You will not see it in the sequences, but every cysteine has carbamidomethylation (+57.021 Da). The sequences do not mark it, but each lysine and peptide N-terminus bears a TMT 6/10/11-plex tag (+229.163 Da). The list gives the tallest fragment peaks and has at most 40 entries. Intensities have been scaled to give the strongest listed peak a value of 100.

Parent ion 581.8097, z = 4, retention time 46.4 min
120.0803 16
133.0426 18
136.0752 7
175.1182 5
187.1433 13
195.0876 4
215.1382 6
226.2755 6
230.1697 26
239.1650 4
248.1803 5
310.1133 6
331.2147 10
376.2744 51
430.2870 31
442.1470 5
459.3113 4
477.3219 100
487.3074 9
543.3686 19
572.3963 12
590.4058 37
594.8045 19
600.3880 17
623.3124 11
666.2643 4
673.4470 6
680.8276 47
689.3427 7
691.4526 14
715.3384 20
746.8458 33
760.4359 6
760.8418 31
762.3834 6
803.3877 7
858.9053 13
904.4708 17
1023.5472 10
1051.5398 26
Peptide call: TVIGCSGFHGDCLTLTK
How sure: 99%
Molecular formula: C95[13C]8H168N24[15N]2O30S2; Bonds covered: 14 of 16; Protein: Proteasome subunit beta type-1 (PSMB1, P20618); Organism: Homo sapiens
Labelled peaks:
  120.0803 immonium F
  133.0426 immonium C(cam)
  187.1433 internal LT-CO
  195.0876 internal HG
  215.1382 internal LT
  230.1697 cleaved tag
  239.1650 y2++
  310.1133 internal HGD
  331.2147 b1
  376.2744 y1
  430.2870 b2
  459.3113 y2-H2O
  477.3219 y2
  543.3686 b3
  572.3963 y3-H2O
  590.4058 y3
  594.8045 b9++
  600.3880 b4
  623.3124 b10++
  673.4470 y4-H2O
  680.8276 b11++
  691.4526 y4
  760.8418 b12++
  858.9053 b14-H2O++
  904.4708 b7
  1023.5472 a8
  1051.5398 b8

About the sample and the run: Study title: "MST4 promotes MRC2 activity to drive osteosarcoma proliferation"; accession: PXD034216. Sample organism: Homo sapiens. Conditions of this sample: strain: SaOS-2; material: osteosarcoma cells; tmt mix: MST4 overexpression and empty vector control, three replicates each. Protease for the digest: trypsin. The spectra come from Orbitrap Fusion, and fragmentation was by HCD.